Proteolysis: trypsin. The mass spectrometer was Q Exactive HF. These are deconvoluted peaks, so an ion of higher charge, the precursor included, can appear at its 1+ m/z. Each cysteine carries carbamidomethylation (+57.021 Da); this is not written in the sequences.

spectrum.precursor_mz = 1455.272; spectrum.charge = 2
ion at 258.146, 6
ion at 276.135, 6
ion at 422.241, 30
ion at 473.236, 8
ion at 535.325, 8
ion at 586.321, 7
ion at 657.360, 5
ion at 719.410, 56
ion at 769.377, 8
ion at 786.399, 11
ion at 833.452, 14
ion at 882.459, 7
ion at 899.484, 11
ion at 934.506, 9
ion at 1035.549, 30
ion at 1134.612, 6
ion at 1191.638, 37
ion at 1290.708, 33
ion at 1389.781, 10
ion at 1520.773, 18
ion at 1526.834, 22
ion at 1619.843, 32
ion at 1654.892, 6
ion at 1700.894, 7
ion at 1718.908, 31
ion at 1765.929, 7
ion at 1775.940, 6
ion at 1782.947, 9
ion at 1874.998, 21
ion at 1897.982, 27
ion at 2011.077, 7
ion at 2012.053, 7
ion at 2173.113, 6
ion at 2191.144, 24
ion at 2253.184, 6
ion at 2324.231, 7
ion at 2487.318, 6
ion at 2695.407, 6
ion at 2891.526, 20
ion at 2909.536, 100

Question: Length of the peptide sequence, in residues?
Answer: Residue count: 27.

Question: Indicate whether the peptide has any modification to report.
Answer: No, none to report.

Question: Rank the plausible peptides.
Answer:
  ITSGNLAELIDQQHVVGVTTNPSIFQK	high, 99%

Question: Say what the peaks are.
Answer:
mz,ion
258.15,y2-NH3
276.14,int(FQ)
422.24,y3
473.24,b5
535.33,y4
586.32,b6
657.36,b7
719.41,y6
769.38,b8-NH3
786.40,b8
833.45,y7
882.46,b9-NH3
899.48,b9
934.51,y8
1035.55,y9
1134.61,y10
1191.64,y11
1290.71,y12
1389.78,y13
1520.77,b14
1526.83,y14
1619.84,b15
1654.89,y15
1700.89,b16-H2O
1718.91,b16
1765.93,y16-NH3
1775.94,b17
1782.95,y16
1875.00,b18
1897.98,y17
2011.08,y18
2173.11,b21-H2O
2191.14,b21
2253.18,y20
2324.23,y21
2695.41,y25
2909.54,precursor

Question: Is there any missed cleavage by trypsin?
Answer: No, none.

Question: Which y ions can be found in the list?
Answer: y3, y4, y6, y7, y8, y9, y10, y11, y12, y13, y14, y15, y16, y17, y18, y20, y21 and y25.